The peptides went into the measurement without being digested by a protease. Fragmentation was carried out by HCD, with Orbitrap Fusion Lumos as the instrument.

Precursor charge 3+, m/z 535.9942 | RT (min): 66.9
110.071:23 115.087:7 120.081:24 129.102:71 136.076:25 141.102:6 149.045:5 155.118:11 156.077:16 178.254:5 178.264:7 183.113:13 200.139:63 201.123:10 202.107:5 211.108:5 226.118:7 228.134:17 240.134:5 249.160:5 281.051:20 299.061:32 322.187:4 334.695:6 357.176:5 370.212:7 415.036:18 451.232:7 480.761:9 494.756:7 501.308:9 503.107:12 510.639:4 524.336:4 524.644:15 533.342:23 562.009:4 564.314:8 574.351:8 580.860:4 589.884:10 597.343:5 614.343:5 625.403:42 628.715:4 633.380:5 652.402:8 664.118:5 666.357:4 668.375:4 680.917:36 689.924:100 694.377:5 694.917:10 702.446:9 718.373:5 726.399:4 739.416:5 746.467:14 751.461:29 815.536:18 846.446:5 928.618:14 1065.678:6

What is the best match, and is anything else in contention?
1) NLEAIHIIKKLGGSL - very high

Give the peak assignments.
574.351 [y6+] | 702.446 [y7+] | 815.536 [y8+] | 928.618 [y9+] | 1065.678 [y10+] | 533.342 [y10++] | 589.884 [y11++] | 625.403 [y12++] | 689.924 [y13++] | 746.467 [y14++] | 228.134 [b2+] | 357.176 [b3+] | 580.860 [b10++] | 201.123 [y2-H2O+] | 524.336 [y10-H2O++] | 680.917 [y13-H2O++] | 211.108 [b2-NH3+] | 200.139 [a2+] | 322.187 [int. AIH] | 451.232 [int. EAIH] | 110.071 [Imm-H]

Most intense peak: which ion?
At m/z 689.924: y13++, corresponding to the last 13 residues (EAIHIIKKLGGSL), charge 2+.